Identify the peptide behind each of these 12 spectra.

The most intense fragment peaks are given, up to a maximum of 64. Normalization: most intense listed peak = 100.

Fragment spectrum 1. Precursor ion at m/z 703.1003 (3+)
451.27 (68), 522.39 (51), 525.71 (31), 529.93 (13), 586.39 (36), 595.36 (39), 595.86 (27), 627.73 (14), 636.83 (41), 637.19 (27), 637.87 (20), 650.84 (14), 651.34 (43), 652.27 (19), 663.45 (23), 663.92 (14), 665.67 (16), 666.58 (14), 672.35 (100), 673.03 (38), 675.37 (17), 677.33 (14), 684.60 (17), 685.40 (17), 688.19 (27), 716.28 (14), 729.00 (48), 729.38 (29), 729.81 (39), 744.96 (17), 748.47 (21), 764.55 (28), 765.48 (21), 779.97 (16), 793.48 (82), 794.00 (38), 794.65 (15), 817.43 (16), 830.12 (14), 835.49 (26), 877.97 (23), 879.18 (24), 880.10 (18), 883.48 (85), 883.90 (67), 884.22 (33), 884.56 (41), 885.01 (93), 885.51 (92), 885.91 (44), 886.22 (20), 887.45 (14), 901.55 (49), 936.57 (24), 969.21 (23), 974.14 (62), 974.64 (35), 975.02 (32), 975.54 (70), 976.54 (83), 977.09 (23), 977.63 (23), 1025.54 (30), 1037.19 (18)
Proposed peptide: [+304.2071]-YK[+304.2071]ASITALEAK[+304.2071]
Certainty: 99%
Modified residues: a TMTpro tag on the N-terminus, a TMTpro tag on K2 and a TMTpro tag on K11
Precursor error: -3.8 ppm
Labelled peaks: 451.27 (y1 +K[+304.2071]) | 522.39 (y2 +A) | 651.34 (y3 +E) | 764.55 (y4 +L) | 835.49 (y5 +A) | 936.57 (y6 +T) | 525.71 (y7²⁺ +I) | 529.93 (b4²⁺) | 586.39 (b5²⁺ +I) | 636.83 (b6²⁺ +T) | 672.35 (b7²⁺ +A) | 729.00 (b8²⁺ +L) | 793.48 (b9²⁺ +E) | 652.27 (y3 iso1)

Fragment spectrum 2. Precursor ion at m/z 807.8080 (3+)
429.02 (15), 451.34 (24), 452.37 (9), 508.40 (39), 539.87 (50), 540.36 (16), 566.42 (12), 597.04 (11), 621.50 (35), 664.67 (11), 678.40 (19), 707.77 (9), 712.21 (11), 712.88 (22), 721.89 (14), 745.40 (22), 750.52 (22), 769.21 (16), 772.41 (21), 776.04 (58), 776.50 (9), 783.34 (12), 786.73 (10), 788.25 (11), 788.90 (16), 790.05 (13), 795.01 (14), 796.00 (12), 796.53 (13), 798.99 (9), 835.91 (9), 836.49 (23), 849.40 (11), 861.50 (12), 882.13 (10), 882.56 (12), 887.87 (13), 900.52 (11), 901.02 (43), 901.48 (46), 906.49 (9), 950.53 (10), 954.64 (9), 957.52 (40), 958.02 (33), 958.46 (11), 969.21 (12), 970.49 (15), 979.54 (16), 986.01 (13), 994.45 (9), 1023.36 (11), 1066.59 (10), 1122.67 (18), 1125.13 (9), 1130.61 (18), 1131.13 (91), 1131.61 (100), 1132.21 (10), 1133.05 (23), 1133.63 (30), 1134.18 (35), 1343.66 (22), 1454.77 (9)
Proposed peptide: [+304.2071]-IK[+304.2071]LDNYSTQELGK[+304.2071]
Certainty: 99%
Modified residues: a TMTpro tag on the N-terminus, a TMTpro tag on K2 and a TMTpro tag on K13
Precursor error: -3.1 ppm
Labelled peaks: 451.34 (y1 +K[+304.2071]) | 508.40 (y2 +G) | 621.50 (y3 +L) | 750.52 (y4 +E) | 979.54 (y6 +TQ) | 1066.59 (y7 +S) | 1343.66 (y9 +NY) | 786.73 (y11²⁺ +LD) | 539.87 (b4²⁺) | 597.04 (b5²⁺ +N) | 678.40 (b6²⁺ +Y) | 772.41 (b8²⁺ +ST) | 836.49 (b9²⁺ +Q) | 901.48 (b10²⁺ +E) | 957.52 (b11²⁺ +L) | 986.01 (b12²⁺ +G) | 861.50 (y5-NH3) | 452.37 (y1 iso1)

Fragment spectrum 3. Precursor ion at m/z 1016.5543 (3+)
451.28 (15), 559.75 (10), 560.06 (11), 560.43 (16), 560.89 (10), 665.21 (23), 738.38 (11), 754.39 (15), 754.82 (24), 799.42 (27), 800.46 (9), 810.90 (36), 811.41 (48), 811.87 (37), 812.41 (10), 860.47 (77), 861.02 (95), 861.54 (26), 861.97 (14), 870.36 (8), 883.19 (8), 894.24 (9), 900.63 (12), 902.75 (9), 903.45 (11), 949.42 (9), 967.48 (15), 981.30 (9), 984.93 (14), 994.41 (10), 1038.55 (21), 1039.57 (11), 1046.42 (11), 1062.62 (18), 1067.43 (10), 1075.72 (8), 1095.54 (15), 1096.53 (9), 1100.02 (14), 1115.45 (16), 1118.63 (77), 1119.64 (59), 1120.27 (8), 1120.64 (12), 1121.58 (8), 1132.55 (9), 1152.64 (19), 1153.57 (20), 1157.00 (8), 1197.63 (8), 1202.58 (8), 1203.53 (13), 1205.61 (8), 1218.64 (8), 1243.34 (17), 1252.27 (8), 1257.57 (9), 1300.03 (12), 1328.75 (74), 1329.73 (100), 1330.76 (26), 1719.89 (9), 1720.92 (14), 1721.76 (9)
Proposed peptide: [+304.2071]-LFYAPAAGGPEELVPIPGNTNYAILR
Certainty: 90%
Modified residues: a TMTpro tag on the N-terminus
Precursor error: -1.4 ppm
Labelled peaks: 1118.63 (y10) | 560.06 (y10²⁺) | 1328.75 (y12 +PI) | 799.42 (b4) | 967.48 (b6 +PA) | 1038.55 (b7 +A) | 1095.54 (b8 +G) | 1152.64 (b9 +G) | 754.39 (b12²⁺ +PEE) | 811.41 (b13²⁺ +L) | 1719.89 (b14 +V) | 860.47 (b14²⁺) | 1100.02 (b19²⁺) | 949.42 (b6-H2O) | 800.46 (b4 iso1) | 1039.57 (b7 iso1) | 1096.53 (b8 iso1) | 1119.64 (y10 iso1)

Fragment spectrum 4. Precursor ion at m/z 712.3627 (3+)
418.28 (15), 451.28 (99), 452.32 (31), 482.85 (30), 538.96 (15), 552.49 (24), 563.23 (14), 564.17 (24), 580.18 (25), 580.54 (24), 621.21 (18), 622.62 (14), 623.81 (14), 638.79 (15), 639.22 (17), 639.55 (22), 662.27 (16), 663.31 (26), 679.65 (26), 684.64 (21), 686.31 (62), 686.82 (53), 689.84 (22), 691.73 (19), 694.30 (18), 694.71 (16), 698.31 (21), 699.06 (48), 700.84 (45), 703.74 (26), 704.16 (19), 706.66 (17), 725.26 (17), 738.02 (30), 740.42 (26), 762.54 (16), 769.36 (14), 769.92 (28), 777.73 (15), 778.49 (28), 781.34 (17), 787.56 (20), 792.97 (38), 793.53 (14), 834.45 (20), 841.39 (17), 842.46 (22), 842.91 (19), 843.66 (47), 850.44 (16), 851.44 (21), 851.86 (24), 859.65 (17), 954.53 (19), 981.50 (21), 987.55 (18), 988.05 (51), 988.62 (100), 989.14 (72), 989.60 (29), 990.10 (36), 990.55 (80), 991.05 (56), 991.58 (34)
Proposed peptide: [+304.2071]-YFFNLSSMTC[+57.0215]EK[+304.2071]
Certainty: 90%
Modified residues: a TMTpro tag on the N-terminus, carbamidomethylation on C10 and a TMTpro tag on K12
Precursor error: -2.9 ppm
Labelled peaks: 451.28 (y1 +K[+304.2071]) | 580.18 (y2 +E) | 740.42 (y3 +C[+57.0215]) | 841.39 (y4 +T) | 538.96 (b6²⁺) | 698.31 (b9²⁺ +SMT) | 778.49 (b10²⁺ +C[+57.0215]) | 842.91 (b11²⁺ +E) | 706.66 (prec-H2O³⁺) | 452.32 (y1 iso1)

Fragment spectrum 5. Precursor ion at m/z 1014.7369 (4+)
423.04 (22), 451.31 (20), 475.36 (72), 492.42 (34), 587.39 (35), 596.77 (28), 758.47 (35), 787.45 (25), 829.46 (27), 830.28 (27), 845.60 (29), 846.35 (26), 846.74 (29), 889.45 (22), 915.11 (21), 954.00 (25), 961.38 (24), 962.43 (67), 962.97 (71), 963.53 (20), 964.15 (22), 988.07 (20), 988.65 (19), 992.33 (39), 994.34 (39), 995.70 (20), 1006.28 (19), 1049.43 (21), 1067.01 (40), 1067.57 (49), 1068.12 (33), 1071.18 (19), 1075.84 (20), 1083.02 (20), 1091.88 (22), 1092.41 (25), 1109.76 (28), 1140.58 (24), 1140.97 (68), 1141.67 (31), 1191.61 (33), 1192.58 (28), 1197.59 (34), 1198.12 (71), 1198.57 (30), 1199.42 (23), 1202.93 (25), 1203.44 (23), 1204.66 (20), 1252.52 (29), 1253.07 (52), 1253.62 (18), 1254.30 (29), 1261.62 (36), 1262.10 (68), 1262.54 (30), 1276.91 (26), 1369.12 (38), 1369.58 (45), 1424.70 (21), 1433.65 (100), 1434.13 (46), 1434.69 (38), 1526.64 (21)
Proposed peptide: [+304.2071]-GLPWSC[+57.0215]SVEDVQNFLSDC[+57.0215]TIHDGAAGVHFIYTR
Certainty: 90%
Modified residues: a TMTpro tag on the N-terminus, carbamidomethylation on C6 and carbamidomethylation on C18
Precursor error: -2.0 ppm
Labelled peaks: 992.33 (y8) | 829.46 (y15²⁺) | 1067.01 (y19²⁺) | 1140.97 (y20²⁺ +F) | 1197.59 (y21²⁺ +N) | 1261.62 (y22²⁺ +Q) | 1369.12 (y24²⁺ +DV) | 1526.64 (y27²⁺ +SVE) | 1071.18 (y28³⁺ +C[+57.0215]) | 475.36 (b2 +[+304.2071]-GL) | 758.47 (b4 +PW) | 845.60 (b5 +S) | 1092.41 (b7 +C[+57.0215]S) | 1191.61 (y11 or b8) | 1433.65 (y25²⁺ or b22²⁺)

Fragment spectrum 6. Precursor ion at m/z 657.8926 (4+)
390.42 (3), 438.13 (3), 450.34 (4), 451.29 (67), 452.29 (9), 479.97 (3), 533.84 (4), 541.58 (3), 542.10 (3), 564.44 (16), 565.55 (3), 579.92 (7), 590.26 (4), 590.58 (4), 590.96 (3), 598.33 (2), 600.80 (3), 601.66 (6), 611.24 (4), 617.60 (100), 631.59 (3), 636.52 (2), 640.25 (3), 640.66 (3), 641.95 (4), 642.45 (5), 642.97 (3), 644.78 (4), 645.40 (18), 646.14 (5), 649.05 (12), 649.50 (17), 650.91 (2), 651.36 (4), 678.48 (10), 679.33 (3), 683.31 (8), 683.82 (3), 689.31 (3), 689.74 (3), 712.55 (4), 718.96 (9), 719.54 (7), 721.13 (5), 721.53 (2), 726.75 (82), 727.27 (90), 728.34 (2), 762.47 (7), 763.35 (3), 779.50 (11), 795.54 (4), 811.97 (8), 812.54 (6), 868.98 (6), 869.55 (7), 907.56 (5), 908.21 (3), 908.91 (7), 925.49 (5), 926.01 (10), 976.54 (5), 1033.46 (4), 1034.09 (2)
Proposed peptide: [+304.2071]-TK[+304.2071]EVIQEWNLTNIK[+304.2071]
Certainty: 99%
Modified residues: a TMTpro tag on the N-terminus, a TMTpro tag on K2 and a TMTpro tag on K14
Precursor error: -2.1 ppm
Labelled peaks: 451.29 (y1 +K[+304.2071]) | 564.44 (y2 +I) | 678.48 (y3 +N) | 779.50 (y4 +T) | 718.96 (b7²⁺) | 926.01 (b10²⁺ +WNL) | 452.29 (y1 iso1) | 565.55 (y2 iso1) | 679.33 (y3 iso1)

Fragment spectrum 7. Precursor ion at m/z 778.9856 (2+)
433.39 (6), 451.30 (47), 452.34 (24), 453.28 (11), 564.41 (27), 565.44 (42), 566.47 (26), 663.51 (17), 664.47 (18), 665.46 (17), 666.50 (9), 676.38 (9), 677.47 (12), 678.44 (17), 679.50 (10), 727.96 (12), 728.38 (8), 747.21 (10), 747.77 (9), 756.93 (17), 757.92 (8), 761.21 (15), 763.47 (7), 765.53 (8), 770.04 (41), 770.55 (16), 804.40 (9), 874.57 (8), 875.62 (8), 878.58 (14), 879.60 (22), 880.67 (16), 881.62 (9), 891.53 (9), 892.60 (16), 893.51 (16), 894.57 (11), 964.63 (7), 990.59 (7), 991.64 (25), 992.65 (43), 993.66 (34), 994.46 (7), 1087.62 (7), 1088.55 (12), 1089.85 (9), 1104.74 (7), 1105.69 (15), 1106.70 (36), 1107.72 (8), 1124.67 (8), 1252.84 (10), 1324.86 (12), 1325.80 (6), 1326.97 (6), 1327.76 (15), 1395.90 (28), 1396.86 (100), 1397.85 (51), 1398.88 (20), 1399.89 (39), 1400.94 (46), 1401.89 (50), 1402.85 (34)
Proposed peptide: [+304.2071]-FILNVQSK[+304.2071]
Certainty: 85%
Also possible: [+304.2071]-QATAFGLLK[+304.2071] - 10%
The evidence is split between these peptides.
Modified residues: a TMTpro tag on the N-terminus and a TMTpro tag on K8
Precursor error: -1.1 ppm
Labelled peaks, taking the likeliest candidate: 451.30 (y1 +K[+304.2071]) | 765.53 (y4 +VQS) | 879.60 (y5 +N) | 992.65 (y6 +L) | 1105.69 (y7 +I) | 452.34 (b1 +[+304.2071]-F) | 565.44 (b2 +I) | 678.44 (b3 +L) | 891.53 (b5 +NV) | 1106.70 (b7 +QS) | 433.39 (y1-H2O) | 1087.62 (y7-H2O) | 874.57 (b5-NH3) | 991.64 (a6) | 770.04 (prec-H2O²⁺) | 880.67 (y5 iso1) | 993.66 (y6 iso1) | 1107.72 (b7 iso1)

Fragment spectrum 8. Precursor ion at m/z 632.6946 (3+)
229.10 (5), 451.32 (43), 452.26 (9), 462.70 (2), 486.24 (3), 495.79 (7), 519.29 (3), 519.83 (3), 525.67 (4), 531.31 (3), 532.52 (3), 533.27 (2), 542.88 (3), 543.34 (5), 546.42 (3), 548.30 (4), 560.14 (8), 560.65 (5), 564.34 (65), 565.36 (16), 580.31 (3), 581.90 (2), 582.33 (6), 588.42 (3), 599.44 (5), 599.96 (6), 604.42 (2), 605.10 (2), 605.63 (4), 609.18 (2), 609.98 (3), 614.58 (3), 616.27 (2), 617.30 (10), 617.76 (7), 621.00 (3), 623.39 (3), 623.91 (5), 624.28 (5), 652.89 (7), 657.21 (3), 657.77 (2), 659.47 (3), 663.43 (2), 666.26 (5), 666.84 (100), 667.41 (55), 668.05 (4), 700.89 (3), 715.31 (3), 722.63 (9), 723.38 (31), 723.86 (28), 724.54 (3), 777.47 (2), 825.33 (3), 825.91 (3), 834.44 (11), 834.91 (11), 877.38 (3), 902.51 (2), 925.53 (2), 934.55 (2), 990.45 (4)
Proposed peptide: [+304.2071]-GWEEALENVIK[+304.2071]
Certainty: 99%
Modified residues: a TMTpro tag on the N-terminus and a TMTpro tag on K11
Precursor error: -1.6 ppm
Labelled peaks: 451.32 (y1 +K[+304.2071]) | 564.34 (y2 +I) | 663.43 (y3 +V) | 777.47 (y4 +N) | 548.30 (b2 +[+304.2071]-GW) | 877.38 (b5 +EEA) | 990.45 (b6 +L) | 617.30 (b8²⁺ +EN) | 666.84 (b9²⁺ +V) | 723.38 (b10²⁺ +I) | 452.26 (y1 iso1) | 565.36 (y2 iso1)

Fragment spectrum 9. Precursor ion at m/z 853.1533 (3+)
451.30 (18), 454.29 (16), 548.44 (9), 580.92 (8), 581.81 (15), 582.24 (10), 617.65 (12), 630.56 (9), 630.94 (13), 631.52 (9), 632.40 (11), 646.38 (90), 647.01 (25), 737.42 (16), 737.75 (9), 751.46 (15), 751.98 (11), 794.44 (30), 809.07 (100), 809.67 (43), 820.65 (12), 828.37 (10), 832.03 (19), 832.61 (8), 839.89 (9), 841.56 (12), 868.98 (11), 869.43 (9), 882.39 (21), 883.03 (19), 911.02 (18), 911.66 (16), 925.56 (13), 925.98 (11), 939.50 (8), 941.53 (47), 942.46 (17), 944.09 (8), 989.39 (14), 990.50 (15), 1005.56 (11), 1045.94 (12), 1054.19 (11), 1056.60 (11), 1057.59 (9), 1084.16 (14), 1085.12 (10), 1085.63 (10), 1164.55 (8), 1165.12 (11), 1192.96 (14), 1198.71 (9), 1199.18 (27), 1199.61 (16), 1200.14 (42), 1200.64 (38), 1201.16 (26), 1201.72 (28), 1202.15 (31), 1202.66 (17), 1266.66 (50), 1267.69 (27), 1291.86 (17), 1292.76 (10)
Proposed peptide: [+304.2071]-YYK[+304.2071]VEPLDFGGTQK[+304.2071]
Certainty: 99%
Modified residues: a TMTpro tag on the N-terminus, a TMTpro tag on K3 and a TMTpro tag on K14
Precursor error: -1.1 ppm
Labelled peaks: 451.30 (y1 +K[+304.2071]) | 737.42 (y4 +GTQ) | 794.44 (y5 +G) | 941.53 (y6 +F) | 1056.60 (y7 +D) | 1266.66 (y9 +PL) | 581.81 (b4²⁺) | 646.38 (b5²⁺ +E) | 751.46 (b7²⁺ +PL) | 809.07 (b8²⁺ +D) | 882.39 (b9²⁺ +F) | 911.02 (b10²⁺ +G) | 939.50 (b11²⁺ +G) | 990.50 (b12²⁺ +T) | 1054.19 (b13²⁺ +Q) | 942.46 (y6 iso1) | 1057.59 (y7 iso1) | 1267.69 (y9 iso1)

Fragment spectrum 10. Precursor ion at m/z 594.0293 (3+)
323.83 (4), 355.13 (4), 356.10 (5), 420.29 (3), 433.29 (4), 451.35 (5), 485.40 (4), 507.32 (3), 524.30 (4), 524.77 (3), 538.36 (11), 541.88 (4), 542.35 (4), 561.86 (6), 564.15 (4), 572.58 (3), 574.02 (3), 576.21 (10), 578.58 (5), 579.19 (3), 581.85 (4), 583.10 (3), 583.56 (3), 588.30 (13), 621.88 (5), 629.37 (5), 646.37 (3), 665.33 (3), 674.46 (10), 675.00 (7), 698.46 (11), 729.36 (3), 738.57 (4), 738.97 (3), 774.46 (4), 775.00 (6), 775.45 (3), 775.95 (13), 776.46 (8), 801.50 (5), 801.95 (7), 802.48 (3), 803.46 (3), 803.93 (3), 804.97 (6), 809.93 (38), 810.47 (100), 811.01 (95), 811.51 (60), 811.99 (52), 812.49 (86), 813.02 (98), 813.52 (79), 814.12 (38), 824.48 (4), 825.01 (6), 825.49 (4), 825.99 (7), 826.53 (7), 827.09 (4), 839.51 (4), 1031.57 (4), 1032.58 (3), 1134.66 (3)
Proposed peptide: [+304.2071]-QGRPIILC[+57.0215]SK[+304.2071]
Certainty: 90%
Modified residues: a TMTpro tag on the N-terminus, carbamidomethylation on C8 and a TMTpro tag on K10
Precursor error: -1.4 ppm
Labelled peaks: 451.35 (y1 +K[+304.2071]) | 538.36 (y2 +S) | 698.46 (y3 +C[+57.0215]) | 1134.66 (y7) | 674.46 (y9²⁺ +GR) | 646.37 (b3 +[+304.2071]-QGR) | 485.40 (b6²⁺ +PII) | 541.88 (b7²⁺ +L) | 621.88 (b8²⁺ +C[+57.0215]) | 629.37 (b3-NH3) | 588.30 (prec-H2O³⁺)

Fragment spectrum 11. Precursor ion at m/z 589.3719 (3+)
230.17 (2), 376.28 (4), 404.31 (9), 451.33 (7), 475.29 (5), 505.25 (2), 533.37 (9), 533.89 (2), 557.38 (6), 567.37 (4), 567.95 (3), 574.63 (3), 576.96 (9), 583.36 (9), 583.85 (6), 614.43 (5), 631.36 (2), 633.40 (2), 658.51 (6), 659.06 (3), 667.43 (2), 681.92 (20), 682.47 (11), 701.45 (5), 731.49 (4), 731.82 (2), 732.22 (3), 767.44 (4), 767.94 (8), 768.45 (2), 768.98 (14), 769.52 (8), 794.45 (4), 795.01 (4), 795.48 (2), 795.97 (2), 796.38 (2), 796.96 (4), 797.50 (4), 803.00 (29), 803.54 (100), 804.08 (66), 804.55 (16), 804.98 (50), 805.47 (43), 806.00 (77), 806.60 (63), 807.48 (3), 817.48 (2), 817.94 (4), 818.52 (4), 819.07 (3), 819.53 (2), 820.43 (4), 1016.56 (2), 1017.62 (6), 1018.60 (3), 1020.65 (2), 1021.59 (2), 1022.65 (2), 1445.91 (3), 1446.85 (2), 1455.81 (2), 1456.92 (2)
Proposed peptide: [+304.2071]-VTQK[+304.2071]SYK[+304.2071]
Certainty: 90%
Modified residues: a TMTpro tag on the N-terminus, a TMTpro tag on K4 and a TMTpro tag on K7
Precursor error: +1.1 ppm
Labelled peaks: 451.33 (y1 +K[+304.2071]) | 614.43 (y2 +Y) | 701.45 (y3 +S) | 567.37 (y4²⁺ +K[+304.2071]) | 631.36 (y5²⁺ +Q) | 681.92 (y6²⁺ +T) | 404.31 (b1 +[+304.2071]-V) | 505.25 (b2 +T) | 633.40 (b3 +Q) | 533.37 (b4²⁺ +K[+304.2071]) | 576.96 (b5²⁺ +S) | 658.51 (b6²⁺ +Y) | 376.28 (a1) | 583.36 (prec-H2O³⁺)

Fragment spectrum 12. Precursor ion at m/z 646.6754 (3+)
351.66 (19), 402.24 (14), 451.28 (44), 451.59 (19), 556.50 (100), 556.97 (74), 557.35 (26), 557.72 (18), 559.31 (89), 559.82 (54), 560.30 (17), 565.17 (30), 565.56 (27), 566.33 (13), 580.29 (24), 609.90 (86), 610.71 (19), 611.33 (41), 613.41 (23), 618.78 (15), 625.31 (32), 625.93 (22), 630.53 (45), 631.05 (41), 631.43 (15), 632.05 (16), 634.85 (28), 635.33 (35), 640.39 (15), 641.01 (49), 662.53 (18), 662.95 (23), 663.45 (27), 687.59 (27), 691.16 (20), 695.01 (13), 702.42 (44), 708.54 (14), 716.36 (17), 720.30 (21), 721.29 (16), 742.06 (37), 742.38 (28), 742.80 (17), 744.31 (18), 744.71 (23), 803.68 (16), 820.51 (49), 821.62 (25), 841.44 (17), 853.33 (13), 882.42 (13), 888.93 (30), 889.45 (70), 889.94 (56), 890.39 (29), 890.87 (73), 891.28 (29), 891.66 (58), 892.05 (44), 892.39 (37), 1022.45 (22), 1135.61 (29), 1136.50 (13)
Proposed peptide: [+304.2071]-WNDMGNITHNK[+304.2071]
Certainty: 99%
Modified residues: a TMTpro tag on the N-terminus and a TMTpro tag on K11
Precursor error: -1.6 ppm
Labelled peaks: 451.28 (y1 +K[+304.2071]) | 565.17 (y2 +N) | 702.42 (y3 +H) | 402.24 (y4²⁺ +T) | 609.90 (y8²⁺) | 720.30 (b3 +[+304.2071]-WND) | 1022.45 (b6 +MGN) | 1135.61 (b7 +I) | 618.78 (b8²⁺ +T) | 687.59 (b9²⁺ +H) | 744.71 (b10²⁺ +N) | 559.31 (b7-H2O²⁺) | 641.01 (prec-H2O³⁺) | 1136.50 (b7 iso1)

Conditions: Source species: Homo sapiens. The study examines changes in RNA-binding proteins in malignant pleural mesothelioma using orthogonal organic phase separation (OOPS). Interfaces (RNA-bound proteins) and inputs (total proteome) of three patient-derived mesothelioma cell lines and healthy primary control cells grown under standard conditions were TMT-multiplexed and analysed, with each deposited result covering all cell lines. Conditions of this sample: material: cultured cells; mixed conditions: mesothelioma patient-derived cell lines 7T, 8T, 13T and healthy primary control cells. Cleavage enzyme: trypsin. Setup: Orbitrap Fusion Lumos, CID. The fragment scans are low resolution (about ±0.5 m/z).